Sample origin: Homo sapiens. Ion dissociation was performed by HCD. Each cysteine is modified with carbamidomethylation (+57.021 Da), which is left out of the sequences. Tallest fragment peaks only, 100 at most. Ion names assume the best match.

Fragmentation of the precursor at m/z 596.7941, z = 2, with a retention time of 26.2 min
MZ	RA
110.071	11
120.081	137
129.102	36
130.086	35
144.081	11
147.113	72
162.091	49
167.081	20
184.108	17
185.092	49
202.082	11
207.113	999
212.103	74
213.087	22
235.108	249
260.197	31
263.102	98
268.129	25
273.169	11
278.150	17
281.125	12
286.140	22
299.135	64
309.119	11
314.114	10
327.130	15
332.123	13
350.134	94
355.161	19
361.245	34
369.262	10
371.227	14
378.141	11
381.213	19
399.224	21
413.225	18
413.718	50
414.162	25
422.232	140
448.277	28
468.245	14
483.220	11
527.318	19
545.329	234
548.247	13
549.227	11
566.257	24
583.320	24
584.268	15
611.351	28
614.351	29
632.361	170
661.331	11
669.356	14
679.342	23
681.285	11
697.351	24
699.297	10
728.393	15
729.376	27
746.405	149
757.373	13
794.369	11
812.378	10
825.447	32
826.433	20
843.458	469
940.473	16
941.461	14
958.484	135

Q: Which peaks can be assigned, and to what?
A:
Imm-F: 120.08
y1-18: 129.10
y1-17: 130.09
y1: 147.11
int. SP-18: 167.08
int. PN-28: 184.11
int. SP: 185.09
int. NS: 202.08
a2: 207.11
int. PN: 212.10
int. DP: 213.09
b2: 235.11
y2: 260.20
int. FD: 263.10
int. PST-18: 268.13
y5^2+: 273.17
int. PNS-18: 281.13
int. PST: 286.14
int. PNS: 299.14
int. DPN: 327.13
b3-18: 332.12
b3: 350.13
y3: 361.25
int. PSTL: 399.22
y8-18^2+: 413.23
y8-17^2+: 413.72
int. DPNS: 414.16
y8^2+: 422.23
y4: 448.28
int. PNSPS: 483.22
y5-18: 527.32
y5: 545.33
int. PNSPST: 584.27
y6-18: 614.35
y6: 632.36
y7-18: 728.39
y7-17: 729.38
y7: 746.41
y8-18: 825.45
y8-17: 826.43
y8: 843.46
y9-18: 940.47
y9-17: 941.46
y9: 958.48

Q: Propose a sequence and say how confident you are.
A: SFDPNSPSTLK (0.99)

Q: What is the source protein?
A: UDP-glucuronosyltransferase 2B4 (UGT2B4, P06133), residues 63 to 73.

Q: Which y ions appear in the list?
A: y1, y2, y3, y4, y5, y6, y7, y8 and y9.

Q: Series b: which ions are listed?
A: b2 and b3.

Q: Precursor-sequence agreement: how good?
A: m/z calculated: 596.7959. Resulting error: -2.9 ppm.